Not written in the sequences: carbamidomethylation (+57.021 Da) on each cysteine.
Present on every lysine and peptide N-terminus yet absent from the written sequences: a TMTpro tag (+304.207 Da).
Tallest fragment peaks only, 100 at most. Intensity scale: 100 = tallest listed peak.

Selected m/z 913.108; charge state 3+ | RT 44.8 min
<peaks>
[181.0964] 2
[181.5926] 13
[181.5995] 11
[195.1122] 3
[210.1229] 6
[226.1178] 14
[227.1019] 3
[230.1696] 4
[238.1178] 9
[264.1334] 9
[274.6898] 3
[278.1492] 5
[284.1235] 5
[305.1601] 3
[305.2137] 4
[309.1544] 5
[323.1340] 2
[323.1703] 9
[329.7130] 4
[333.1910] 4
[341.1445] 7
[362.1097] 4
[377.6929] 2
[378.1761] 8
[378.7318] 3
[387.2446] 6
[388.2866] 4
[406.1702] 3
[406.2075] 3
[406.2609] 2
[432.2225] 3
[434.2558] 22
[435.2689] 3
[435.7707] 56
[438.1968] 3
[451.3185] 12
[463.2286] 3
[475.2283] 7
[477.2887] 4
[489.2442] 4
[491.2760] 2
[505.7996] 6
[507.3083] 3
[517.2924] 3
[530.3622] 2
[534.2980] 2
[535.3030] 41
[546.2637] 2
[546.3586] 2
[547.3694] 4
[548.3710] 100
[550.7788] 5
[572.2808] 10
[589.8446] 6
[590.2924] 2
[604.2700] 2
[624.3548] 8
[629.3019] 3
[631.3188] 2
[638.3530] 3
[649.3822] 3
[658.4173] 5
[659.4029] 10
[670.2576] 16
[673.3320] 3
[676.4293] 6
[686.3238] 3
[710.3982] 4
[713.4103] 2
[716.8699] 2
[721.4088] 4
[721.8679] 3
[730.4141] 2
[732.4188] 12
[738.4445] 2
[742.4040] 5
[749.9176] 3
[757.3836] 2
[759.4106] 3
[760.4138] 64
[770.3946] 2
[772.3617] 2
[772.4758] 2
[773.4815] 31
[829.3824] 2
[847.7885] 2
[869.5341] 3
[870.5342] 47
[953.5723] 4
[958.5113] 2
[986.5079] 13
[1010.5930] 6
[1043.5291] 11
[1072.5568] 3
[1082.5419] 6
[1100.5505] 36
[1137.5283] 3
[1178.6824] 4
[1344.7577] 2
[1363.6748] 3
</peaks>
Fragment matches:
451.32 y1 +K
548.37 y2 +P
274.69 y2^2
676.43 y3 +Q
773.48 y4 +P
387.24 y4^2
870.53 y5 +P
435.77 y5^2
434.26 b1 +E
535.30 b2 +T
760.41 b4 +PQ
986.51 b6 +PE
1043.53 b7 +G
1100.55 b8 +G
530.36 y2-18
658.42 y3-18
659.40 y3-17
378.73 y4-17^2
953.57 y6-98
477.29 y6-98^2
1010.59 y7-98
505.80 y7-98^2
1178.68 y9-98
589.84 y9-98^2
721.87 y11-98^2
770.39 y12-98^2
517.29 b2-18
742.40 b4-18
1082.54 b8-18
1363.67 b11-98
406.26 a1
507.31 a2
732.42 a4
958.51 a6
1072.56 a8
195.11 internal-PP
226.12 internal-PQ
227.10 internal-PE
284.12 internal-PEG
309.15 internal-GGPP
323.17 internal-PQP
341.14 internal-PEGG
362.11 internal-PPS(ph)
438.20 internal-PEGGP
305.21 intact tag
ID: ETPQPEGGPPS(ph)PAGT(ph)PPQPK
Assignment confidence: 99%
PTMs: phosphorylation on S11 and phosphorylation on T15
Chemical formula: C102[13C]14H185N25[15N]4O42P2
Intensity explained: 72%
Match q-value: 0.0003
Observed mass: 2736.302 Da
Order not shown by the fragments: P3-Q4, P5-E6, P9-T15

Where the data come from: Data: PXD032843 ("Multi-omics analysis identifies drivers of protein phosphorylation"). Organism(s): Mus musculus. Sample conditions: strain: Collaborative Cross strains (mixed in multiplex); material: heart; treatment: fasted 6 hours; extract: Fe-NTA phosphopeptide enrichment; multiplexed samples: male and female mice of 58 Collaborative Cross strains plus pooled reference. Protein cleavage by trypsin. Fragmentation type: HCD.